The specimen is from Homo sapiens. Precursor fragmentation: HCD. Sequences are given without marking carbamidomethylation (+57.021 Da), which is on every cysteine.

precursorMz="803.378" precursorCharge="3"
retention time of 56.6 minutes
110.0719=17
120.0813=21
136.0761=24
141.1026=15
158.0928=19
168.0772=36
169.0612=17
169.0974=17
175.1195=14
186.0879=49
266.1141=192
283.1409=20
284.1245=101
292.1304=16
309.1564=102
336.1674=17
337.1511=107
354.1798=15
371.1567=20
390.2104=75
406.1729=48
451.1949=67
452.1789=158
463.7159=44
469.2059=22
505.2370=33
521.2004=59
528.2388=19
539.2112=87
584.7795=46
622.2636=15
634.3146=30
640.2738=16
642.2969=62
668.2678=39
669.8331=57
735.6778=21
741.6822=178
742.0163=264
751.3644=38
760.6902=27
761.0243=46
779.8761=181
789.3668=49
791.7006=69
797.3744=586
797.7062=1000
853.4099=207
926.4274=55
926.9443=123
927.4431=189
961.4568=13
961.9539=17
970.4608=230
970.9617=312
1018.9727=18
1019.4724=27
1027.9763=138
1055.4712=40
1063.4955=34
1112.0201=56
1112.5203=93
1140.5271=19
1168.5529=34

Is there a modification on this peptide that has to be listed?
No, none.

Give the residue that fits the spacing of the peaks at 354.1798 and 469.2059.
The gap is 115.0261, which matches aspartate (D), residue mass 115.0269.

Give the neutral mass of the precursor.
Multiplying (m/z − 1.00728) by 3 gives a neutral mass of 2407.112 Da.

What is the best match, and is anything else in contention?
QGPADSFFGYAVLEHFHDNTR
Assignment confidence: near certain

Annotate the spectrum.
mz,ion
110.0719,imm(H)
120.0813,imm(F)
136.0761,imm(Y)
141.1026,internal PA-CO
158.0928,a2
168.0772,b2-H2O
169.0612,b2-NH3
169.0974,internal PA
175.1195,y1
186.0879,b2
266.1141,b3-NH3
283.1409,b3
284.1245,internal PAD
292.1304,internal GYA
336.1674,b4-H2O
337.1511,b4-NH3
354.1798,b4
371.1567,internal PADS
390.2104,y3
451.1949,b5-H2O
452.1789,b5-NH3
463.7159,y7(2+)
469.2059,b5
505.2370,y4
528.2388,y8(2+)
539.2112,b6-NH3
584.7795,y9(2+)
634.3146,y10(2+)
642.2969,y5
669.8331,y11(2+)
741.6822,y19(3+)
742.0163,y19(3+)+i
751.3644,y12(2+)
760.6902,y20(3+)
761.0243,y20(3+)+i
779.8761,y13(2+)
789.3668,y6
797.3744,prec-H2O(3+)
797.7062,prec-NH3(3+)
853.4099,y14(2+)
926.4274,y7
926.9443,y15(2+)
927.4431,y15(2+)+i
961.4568,y16-H2O(2+)
961.9539,y16-NH3(2+)
970.4608,y16(2+)
970.9617,y16(2+)+i
1018.9727,y17-H2O(2+)
1019.4724,y17-H2O(2+)+i
1027.9763,y17(2+)
1055.4712,y8
1063.4955,y18(2+)
1112.0201,y19(2+)
1112.5203,y19(2+)+i
1140.5271,y20(2+)
1168.5529,y9